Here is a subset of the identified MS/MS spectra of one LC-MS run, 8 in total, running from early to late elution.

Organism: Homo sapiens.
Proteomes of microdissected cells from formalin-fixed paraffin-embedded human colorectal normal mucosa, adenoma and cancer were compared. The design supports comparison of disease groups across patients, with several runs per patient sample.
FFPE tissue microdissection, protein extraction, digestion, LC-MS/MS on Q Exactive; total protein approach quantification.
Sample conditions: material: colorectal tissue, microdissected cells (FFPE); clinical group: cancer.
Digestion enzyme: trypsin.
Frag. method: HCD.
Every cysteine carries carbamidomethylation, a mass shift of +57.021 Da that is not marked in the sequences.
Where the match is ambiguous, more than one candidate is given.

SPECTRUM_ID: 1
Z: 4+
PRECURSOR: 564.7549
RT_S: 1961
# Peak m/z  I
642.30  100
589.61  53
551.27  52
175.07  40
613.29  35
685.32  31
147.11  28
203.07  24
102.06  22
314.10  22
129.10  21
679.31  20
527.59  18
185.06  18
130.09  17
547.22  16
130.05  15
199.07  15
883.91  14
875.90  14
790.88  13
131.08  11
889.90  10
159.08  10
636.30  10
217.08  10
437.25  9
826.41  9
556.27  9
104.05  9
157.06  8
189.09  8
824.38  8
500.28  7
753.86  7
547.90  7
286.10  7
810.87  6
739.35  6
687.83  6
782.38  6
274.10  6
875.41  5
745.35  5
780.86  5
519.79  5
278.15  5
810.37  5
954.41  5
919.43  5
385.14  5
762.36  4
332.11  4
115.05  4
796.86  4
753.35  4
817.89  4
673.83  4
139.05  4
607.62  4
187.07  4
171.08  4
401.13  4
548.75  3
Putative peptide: DSESADAGGAQRGNSRASSSSMK, 0.90
Calculated mass: 2254.9833 Da
Protein match: Sorting nexin-9 (SNX9, Q9Y5X1)
Organism: Homo sapiens
Stretches of unproven order: D1-S2, G8-R12, G13-S21
Labelled peaks:
102.06,immonium E
104.05,immonium M
115.05,int. GG
129.10,y_1-H2O
130.09,y_1-NH3
131.08,int. SA-CO
147.11,y_1
159.08,int. SA
175.07,a_2
185.06,b_2-H2O
187.07,int. AD
189.09,int. SE-CO
199.07,int. SE-H2O
203.07,b_2
217.08,int. SE
274.10,int. SAD
278.15,y_2
314.10,b_3-H2O
332.11,b_3
401.13,b_4-H2O
527.59,y_16 3+
551.27,y_17 3+
556.27,y_11 2+
589.61,y_18 3+
613.29,y_19 3+
642.30,y_20 3+
679.31,y_7-H2O
685.32,y_21 3+
753.86,y_15-NH3 2+
790.88,y_16 2+
817.89,y_17-NH3 2+
826.41,y_17 2+
883.91,y_18 2+
919.43,y_19 2+

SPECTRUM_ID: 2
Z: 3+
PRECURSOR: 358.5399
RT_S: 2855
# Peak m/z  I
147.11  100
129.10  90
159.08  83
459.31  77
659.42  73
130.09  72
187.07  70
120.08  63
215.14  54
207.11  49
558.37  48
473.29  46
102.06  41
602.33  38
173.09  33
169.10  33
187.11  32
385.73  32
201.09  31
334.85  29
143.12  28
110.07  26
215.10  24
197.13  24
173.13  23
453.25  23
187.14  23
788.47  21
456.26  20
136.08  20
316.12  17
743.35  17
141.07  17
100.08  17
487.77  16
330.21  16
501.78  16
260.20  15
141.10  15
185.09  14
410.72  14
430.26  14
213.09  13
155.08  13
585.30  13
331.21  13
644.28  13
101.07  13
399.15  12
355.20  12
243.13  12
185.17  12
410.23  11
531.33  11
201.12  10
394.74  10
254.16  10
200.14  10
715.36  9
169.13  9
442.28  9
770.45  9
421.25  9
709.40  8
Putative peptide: VDAETVGRVK, 0.99
Calculated mass: 1072.5877 Da
Protein match: Uridine 5'-monophosphate synthase (UMPS, P11172)
Organism: Homo sapiens
Stretches of unproven order: G7-V9
Labelled peaks:
102.06,immonium E
129.10,y_1-H2O
130.09,y_1-NH3
147.11,y_1
187.11,a_2
215.10,b_2
316.12,int. DAE
330.21,y_6 2+
385.73,y_7-H2O 2+
394.74,y_7 2+
421.25,y_8-H2O 2+
430.26,y_8 2+
442.28,y_4-NH3
459.31,y_4
487.77,y_9 2+
558.37,y_5
659.42,y_6
770.45,y_7-H2O
788.47,y_7

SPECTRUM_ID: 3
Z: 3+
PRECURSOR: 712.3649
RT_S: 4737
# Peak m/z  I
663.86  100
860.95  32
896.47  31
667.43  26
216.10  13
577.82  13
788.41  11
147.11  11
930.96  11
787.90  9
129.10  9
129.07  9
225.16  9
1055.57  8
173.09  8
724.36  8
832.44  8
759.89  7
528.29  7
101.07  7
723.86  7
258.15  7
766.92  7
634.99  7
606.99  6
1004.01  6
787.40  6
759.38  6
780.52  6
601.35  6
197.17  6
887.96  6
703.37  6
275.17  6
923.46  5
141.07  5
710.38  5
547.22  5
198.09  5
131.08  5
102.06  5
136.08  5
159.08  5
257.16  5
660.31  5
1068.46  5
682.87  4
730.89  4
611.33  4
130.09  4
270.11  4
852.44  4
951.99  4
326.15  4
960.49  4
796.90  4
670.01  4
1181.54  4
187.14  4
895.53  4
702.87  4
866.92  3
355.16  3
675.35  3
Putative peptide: GASQAGMLAPGTRRDIYDQK, 0.90
Calculated mass: 2134.0589 Da
Protein match: Calponin-3 (CNN3, Q15417)
Organism: Homo sapiens
Stretches of unproven order: G1-A2, A9-D18
Labelled peaks:
101.07,a_2
129.07,b_2
129.10,y_1-H2O
130.09,y_1-NH3
136.08,immonium Y
147.11,y_1
198.09,b_3-H2O
216.10,b_3
257.16,y_2-H2O
258.15,y_2-NH3
275.17,y_2
326.15,b_4-H2O
710.38,y_12 2+
766.92,y_13 2+
832.44,y_14 2+
852.44,y_15-NH3 2+
860.95,y_15 2+
896.47,y_16 2+
930.96,b_18 2+
951.99,y_17-NH3 2+
960.49,y_17 2+
1004.01,y_18 2+

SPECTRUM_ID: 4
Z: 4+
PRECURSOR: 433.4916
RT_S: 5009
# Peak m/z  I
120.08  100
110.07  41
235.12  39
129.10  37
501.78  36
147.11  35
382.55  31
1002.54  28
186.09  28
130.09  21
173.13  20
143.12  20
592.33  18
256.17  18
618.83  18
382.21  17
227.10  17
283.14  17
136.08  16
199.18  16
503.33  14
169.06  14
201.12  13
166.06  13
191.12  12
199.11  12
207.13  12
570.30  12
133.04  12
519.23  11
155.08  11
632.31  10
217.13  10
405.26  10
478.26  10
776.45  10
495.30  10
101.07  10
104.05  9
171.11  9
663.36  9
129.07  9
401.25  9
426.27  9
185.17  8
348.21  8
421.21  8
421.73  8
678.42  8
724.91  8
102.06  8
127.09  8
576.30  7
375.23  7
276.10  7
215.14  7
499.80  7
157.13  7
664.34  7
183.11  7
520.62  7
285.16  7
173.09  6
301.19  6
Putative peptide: PGQVLPHPELCTVRK, 0.99
Calculated mass: 1729.9298 Da
Protein match: Protein-lysine N-trimethyltransferase SMYD5 (SMYD5, Q6GMV2)
Organism: Homo sapiens
Stretches of unproven order: P1-G2, P8-E9, T12-R14
Labelled peaks:
101.07,immonium Q
102.06,immonium E
110.07,immonium H
127.09,a_2
129.10,y_1-H2O
130.09,y_1-NH3
133.04,immonium C(cam)
147.11,y_1
155.08,b_2
283.14,b_3
285.16,int. GQV
348.21,int. LPH
382.21,b_4
478.26,b_9 2+
495.30,b_5
501.78,y_8 2+
503.33,y_4
570.30,y_9 2+
618.83,y_10 2+
663.36,y_5
724.91,y_12 2+
776.45,y_6
1002.54,y_8

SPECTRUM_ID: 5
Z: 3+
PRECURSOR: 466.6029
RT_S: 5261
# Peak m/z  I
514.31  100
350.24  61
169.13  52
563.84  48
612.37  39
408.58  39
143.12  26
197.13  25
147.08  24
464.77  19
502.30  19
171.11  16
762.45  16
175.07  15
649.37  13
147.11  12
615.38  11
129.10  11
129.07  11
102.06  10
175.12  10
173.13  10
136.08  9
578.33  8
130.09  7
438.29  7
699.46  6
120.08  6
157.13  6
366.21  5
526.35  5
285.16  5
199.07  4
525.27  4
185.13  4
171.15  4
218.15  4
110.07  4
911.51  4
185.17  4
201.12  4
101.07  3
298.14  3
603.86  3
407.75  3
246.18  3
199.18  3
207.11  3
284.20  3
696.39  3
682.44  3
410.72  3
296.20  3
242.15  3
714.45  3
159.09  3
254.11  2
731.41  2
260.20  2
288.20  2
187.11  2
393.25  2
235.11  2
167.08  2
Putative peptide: SSPVVNDGVVRLR, 0.99
Calculated mass: 1396.7787 Da
Protein match: G-rich sequence factor 1 (GRSF1, Q12849)
Organism: Homo sapiens
Stretches of unproven order: G8-R11
Labelled peaks:
147.08,a_2
169.13,int. PV-CO
175.07,b_2
175.12,y_1
197.13,int. PV
254.11,b_3-H2O
288.20,y_2
296.20,int. PVV
350.24,y_6 2+
407.75,y_7 2+
408.58,y_11 3+
464.77,y_8 2+
514.31,y_9 2+
525.27,int. PVVND
526.35,y_4-NH3
563.84,y_10 2+
603.86,y_11-NH3 2+
612.37,y_11 2+
682.44,y_6-NH3
699.46,y_6
911.51,y_8-NH3

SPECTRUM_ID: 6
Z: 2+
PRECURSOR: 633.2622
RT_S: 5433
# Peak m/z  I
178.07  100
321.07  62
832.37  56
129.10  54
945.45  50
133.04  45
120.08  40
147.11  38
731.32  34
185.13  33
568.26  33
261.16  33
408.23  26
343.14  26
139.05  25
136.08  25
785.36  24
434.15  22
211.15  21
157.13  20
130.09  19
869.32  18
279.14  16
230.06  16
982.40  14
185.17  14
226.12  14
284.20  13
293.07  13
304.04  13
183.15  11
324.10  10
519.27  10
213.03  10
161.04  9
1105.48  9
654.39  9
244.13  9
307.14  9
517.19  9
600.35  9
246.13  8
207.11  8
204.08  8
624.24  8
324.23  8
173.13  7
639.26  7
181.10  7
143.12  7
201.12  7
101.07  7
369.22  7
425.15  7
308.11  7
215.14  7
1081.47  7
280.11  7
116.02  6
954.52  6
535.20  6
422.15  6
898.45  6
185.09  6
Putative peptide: CCLTYCFNK, 0.99
Calculated mass: 1264.5039 Da
Protein match: Ubiquitin-ribosomal protein eS31 fusion protein (RPS27A, P62979)
Organism: Homo sapiens
Stretches of unproven order: none
Labelled peaks:
120.08,immonium F
129.10,y_1-H2O
130.09,y_1-NH3
133.04,a_1
136.08,immonium Y
147.11,y_1
215.14,int. LT
244.13,y_2-NH3
261.16,y_2
280.11,int. CF-CO
293.07,a_2
308.11,int. CF
321.07,b_2
324.10,int. YC
408.23,y_3
422.15,int. CFN
425.15,int. TYC
434.15,b_3
517.19,b_4-H2O
535.20,b_4
568.26,y_4
731.32,y_5
832.37,y_6
945.45,y_7
1105.48,y_8

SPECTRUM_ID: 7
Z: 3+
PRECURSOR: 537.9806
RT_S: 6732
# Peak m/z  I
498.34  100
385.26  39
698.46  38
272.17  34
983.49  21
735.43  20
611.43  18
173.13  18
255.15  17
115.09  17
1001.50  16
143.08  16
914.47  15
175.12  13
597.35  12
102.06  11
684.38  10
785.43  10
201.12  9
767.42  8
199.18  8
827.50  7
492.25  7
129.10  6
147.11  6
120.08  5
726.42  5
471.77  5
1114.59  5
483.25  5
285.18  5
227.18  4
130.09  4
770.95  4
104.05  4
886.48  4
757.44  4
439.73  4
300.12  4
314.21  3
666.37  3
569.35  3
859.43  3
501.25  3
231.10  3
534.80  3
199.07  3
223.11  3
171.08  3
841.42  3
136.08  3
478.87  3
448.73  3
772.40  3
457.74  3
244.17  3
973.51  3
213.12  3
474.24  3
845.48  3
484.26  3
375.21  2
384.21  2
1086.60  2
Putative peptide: AAGARGLSTESILIPR, 0.99
Calculated mass: 1610.9104 Da
Stretches of unproven order: G3-L7
Labelled peaks:
102.06,immonium E
115.09,a_2
143.08,b_2
173.13,int. LS-CO
175.12,y_1
199.18,int. IL-CO
201.12,int. LS
227.18,int. IL
231.10,int. TE
255.15,y_2-NH3
272.17,y_2
314.21,int. SIL
384.21,b_9-H2O 2+
385.26,y_3
448.73,b_10-H2O 2+
457.74,b_10 2+
492.25,b_11-H2O 2+
498.34,y_4
501.25,b_11 2+
569.35,a_7
597.35,b_7
611.43,y_5
666.37,b_8-H2O
684.38,b_8
698.46,y_6
726.42,y_14-H2O 2+
735.43,y_14 2+
757.44,a_9
767.42,b_9-H2O
770.95,y_15 2+
785.43,b_9
827.50,y_7
886.48,a_10
914.47,b_10
973.51,a_11
983.49,b_11-H2O
1001.50,b_11
1086.60,a_12
1114.59,b_12

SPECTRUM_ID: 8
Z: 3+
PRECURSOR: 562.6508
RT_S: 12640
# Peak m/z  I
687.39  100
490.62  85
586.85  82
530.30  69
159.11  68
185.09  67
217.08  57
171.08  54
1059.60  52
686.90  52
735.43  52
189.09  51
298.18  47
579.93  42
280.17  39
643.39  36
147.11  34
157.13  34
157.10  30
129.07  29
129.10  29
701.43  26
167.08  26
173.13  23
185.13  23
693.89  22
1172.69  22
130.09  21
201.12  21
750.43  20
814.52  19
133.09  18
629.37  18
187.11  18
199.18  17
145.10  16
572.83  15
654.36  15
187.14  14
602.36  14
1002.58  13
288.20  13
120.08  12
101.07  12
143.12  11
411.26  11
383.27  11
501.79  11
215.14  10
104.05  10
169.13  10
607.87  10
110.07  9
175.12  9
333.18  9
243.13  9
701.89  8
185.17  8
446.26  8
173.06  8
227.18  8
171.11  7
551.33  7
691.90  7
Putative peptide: TDPSILGGMIVRIGEK, 0.99
Calculated mass: 1684.9182 Da
Protein match: ATP synthase peripheral stalk subunit OSCP, mitochondrial (ATP5PO, P48047)
Organism: Homo sapiens
Stretches of unproven order: T1-D2, G8-M9, G14-E15
Labelled peaks:
104.05,immonium M
129.10,y_1-H2O
130.09,y_1-NH3
147.11,y_1
189.09,a_2
217.08,b_2
280.17,int. PSI-H2O
298.18,int. PSI
333.18,y_3
411.26,int. PSIL
446.26,y_4
490.62,y_14 3+
501.79,y_9 2+
530.30,y_10 2+
586.85,y_11 2+
602.36,y_5
643.39,y_12 2+
686.90,y_13 2+
701.43,y_6
735.43,y_14 2+
814.52,y_7
1002.58,y_9
1059.60,y_10
1172.69,y_11